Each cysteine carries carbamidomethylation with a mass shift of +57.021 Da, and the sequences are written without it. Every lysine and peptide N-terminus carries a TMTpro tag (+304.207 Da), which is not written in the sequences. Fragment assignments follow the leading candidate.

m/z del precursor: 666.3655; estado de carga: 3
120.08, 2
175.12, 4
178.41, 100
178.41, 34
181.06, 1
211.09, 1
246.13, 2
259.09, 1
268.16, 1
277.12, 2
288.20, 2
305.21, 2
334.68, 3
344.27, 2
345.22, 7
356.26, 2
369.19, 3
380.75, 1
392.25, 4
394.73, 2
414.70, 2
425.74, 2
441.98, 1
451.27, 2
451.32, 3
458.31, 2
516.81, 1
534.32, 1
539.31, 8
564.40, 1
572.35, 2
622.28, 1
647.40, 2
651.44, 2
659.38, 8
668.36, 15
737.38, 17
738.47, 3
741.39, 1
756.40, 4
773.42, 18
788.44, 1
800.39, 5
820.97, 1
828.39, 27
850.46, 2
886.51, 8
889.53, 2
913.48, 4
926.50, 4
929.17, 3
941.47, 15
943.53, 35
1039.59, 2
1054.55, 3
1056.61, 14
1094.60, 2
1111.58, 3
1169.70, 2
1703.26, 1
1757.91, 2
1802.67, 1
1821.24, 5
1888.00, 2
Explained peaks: 120.08 = Imm-F | 175.12 = y1+ | 277.12 = int(FE) | 288.20 = y2+ | 305.21 = whole tag | 345.22 = y3+ | 392.25 = b1+ | 458.31 = y4+ | 539.31 = b2+ | 572.35 = y5+ | 659.38 = y6+ | 668.36 = b3+ | 756.40 = y7-NH3+ | 773.42 = y7+ | 800.39 = a4+ | 828.39 = b4+ | 886.51 = y8+ | 913.48 = a5+ | 926.50 = y9-NH3+ | 941.47 = b5+ | 943.53 = y9+ | 1039.59 = y10-NH3+ | 1054.55 = b6+ | 1056.61 = y10+ | 1111.58 = b7+ | 1169.70 = y11+
Ranking:
- SFECLLGLNSNIGIR (confidence 99%)
Mods: only the fixed ones; Calculated monoisotopic mass: 1996.0736 Da; Explained intensity: 48%; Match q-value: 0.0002; Protein match: Origin recognition complex subunit 6 (ORC6, Q9Y5N6); Position in protein: 85-99; Precursor neutral mass: 1996.075 Da; Residues the ladder does not order: none

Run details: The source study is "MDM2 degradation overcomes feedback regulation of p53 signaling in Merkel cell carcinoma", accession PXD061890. Sample species: Homo sapiens. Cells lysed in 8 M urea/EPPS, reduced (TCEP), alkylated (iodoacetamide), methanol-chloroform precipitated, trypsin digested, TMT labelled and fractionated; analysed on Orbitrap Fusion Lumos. Digested with trypsin. Instrument and fragmentation method: Orbitrap Fusion Lumos, HCD.